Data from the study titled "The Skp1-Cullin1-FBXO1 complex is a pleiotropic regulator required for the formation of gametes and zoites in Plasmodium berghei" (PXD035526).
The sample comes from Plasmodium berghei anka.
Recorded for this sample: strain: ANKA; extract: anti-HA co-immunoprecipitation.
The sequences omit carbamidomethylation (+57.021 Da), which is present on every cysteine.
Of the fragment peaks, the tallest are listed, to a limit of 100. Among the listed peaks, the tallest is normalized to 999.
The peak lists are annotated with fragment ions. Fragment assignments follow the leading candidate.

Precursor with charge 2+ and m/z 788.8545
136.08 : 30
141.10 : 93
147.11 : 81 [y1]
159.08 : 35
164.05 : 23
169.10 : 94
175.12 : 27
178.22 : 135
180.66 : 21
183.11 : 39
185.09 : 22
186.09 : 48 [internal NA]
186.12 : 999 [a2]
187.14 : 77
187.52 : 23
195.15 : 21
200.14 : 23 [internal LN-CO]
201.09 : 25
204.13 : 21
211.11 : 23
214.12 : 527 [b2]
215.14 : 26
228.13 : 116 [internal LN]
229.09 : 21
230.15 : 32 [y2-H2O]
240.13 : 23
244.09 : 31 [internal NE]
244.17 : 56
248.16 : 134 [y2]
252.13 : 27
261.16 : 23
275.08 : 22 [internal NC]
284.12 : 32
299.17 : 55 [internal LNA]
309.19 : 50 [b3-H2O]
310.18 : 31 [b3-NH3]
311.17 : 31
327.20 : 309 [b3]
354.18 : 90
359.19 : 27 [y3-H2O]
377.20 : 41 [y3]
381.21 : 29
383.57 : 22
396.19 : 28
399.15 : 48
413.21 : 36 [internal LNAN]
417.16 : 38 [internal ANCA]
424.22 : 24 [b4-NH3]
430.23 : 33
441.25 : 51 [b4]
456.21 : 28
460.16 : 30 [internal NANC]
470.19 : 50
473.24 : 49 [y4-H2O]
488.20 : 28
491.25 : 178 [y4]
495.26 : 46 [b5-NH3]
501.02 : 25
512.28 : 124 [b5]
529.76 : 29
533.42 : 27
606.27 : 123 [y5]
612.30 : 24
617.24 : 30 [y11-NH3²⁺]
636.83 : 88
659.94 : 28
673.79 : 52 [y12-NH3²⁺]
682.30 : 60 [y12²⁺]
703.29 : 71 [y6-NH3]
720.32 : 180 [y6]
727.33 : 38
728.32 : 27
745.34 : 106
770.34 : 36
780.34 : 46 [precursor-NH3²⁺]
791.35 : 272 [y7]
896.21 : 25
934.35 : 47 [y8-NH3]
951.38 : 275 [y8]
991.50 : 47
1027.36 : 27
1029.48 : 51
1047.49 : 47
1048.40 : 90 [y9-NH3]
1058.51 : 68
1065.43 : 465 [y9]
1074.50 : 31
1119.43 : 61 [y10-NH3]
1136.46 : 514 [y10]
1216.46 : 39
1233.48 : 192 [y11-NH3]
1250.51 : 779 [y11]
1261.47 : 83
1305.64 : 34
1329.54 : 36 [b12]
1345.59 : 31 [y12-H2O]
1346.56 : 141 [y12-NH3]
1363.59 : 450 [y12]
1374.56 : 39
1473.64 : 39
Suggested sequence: NVLNANCANDNETK
Est. probability: 99%
Runners-up: none in contention
Elemental formula: C61H101N21O26S
Theoretical neutral mass: 1575.6947 Da
Explained intensity: 76%
Backbone bonds with an ion: 12 of 13